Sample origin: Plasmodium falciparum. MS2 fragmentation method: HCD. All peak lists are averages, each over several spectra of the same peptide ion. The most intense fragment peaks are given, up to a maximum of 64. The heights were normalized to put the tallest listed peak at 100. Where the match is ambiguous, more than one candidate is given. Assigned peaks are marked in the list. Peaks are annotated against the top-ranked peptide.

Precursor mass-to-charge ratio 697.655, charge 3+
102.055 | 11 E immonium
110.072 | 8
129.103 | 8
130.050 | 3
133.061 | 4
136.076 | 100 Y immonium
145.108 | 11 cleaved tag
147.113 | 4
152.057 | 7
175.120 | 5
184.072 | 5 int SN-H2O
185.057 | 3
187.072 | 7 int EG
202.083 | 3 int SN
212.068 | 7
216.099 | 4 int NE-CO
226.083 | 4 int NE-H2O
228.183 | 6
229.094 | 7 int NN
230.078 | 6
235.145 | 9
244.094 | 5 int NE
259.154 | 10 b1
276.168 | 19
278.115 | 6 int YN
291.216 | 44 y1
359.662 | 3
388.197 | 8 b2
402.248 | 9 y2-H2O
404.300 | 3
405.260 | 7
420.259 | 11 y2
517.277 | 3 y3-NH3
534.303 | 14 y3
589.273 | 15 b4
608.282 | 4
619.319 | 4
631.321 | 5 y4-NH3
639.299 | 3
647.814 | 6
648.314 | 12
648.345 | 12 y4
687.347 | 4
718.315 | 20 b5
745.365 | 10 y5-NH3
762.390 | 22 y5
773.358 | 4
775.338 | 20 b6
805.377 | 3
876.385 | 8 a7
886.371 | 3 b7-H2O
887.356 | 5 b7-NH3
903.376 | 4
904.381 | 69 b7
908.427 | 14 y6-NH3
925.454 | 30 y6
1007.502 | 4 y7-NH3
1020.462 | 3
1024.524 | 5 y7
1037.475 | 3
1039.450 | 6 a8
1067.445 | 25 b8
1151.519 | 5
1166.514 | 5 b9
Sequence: [+144.1021]-NESNEGEYVYNNNEK[+144.1021], probability 0.99
Formula: C82[13C]6H131N23[15N]2O34 | Theoretical neutral mass: 2089.9432 Da | Share of listed intensity explained: 77% | Bonds covered: 13 of 14